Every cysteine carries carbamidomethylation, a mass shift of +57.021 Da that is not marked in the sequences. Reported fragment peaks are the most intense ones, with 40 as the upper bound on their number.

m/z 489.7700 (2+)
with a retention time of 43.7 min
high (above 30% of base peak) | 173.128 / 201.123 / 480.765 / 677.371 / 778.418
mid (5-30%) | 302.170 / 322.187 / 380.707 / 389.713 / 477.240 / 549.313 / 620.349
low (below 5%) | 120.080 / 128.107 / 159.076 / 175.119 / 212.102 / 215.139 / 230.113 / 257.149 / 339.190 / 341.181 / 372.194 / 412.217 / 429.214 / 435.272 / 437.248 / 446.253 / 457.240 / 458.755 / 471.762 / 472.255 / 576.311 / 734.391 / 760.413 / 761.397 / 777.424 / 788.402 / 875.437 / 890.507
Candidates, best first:
  SLTGANIFR: tentative
  SLTGANLFR: tentative
Leucine and isoleucine cannot be told apart here.
Observed mass: 977.525 Da
Identified fragments (top candidate):
mz,ion
175.119,y1+
322.187,y2+
435.272,y3+
549.313,y4+
620.349,y5+
677.371,y6+
339.190,y6++
778.418,y7+
389.713,y7++
446.253,y8++
201.123,b2+
302.170,b3+
760.413,y7-H2O+
761.397,y7-NH3+
380.707,y7-H2O++
437.248,y8-H2O++
341.181,b4-H2O+
412.217,b5-H2O+
173.128,a2+
480.765,parent-H2O++
159.076,internal TG
212.102,internal TGA-H2O
215.139,internal LT
230.113,internal TGA
120.080,immonium F

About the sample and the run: The biological source of the sample is Homo sapiens. MS/MS fragmentation: HCD.